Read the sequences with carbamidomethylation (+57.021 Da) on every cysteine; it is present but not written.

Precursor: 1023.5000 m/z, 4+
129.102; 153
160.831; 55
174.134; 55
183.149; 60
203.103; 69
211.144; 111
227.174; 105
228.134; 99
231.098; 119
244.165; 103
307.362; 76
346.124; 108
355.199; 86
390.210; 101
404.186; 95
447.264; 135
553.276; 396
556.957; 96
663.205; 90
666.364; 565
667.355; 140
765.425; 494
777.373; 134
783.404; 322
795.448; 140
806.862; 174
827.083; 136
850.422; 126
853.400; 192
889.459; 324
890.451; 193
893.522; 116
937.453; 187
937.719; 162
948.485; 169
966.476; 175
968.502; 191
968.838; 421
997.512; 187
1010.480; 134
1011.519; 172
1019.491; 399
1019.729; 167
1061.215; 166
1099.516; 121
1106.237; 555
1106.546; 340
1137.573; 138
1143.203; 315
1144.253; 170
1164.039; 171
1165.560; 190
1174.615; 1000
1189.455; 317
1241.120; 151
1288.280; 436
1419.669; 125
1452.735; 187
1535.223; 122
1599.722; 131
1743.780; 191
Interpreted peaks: 203.103 is a2, 228.134 is int. VQ, 231.098 is b2, 346.124 is b3, 355.199 is int. PEK, 390.210 is y3, 447.264 is y7++, 553.276 is y4, 663.205 is b6, 666.364 is y5, 765.425 is y6, 777.373 is y13++, 783.404 is y20+++, 806.862 is b14++, 827.083 is y21+++, 893.522 is y7, 997.512 is y17++, 1137.573 is y9, 1174.615 is y20++, 1189.455 is b10, 1535.223 is b27++, 1599.722 is b28++, 1743.780 is b15
Peptide candidates: {"TEDSDDIHFEPVVQMPEKVELVTGEEDEKVLYSQR": "90%"}
Mods: none
Chemical formula: C177H276N44O65S
Calculated monoisotopic mass: 4089.9365 Da
From protein: E3 SUMO-protein ligase RanBP2 (RANBP2, P49792)
Position in protein: 2005-2039
Taxon: Homo sapiens
Observed mass: 4089.971 Da
Residues the ladder does not order: T1-E2, S4-D6, I7-E10, P11-Q14, P16-K18, V19-V22, T23-E26, S33-R35

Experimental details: Species of origin: Homo sapiens. Enzyme: trypsin. Ions fragmented via HCD.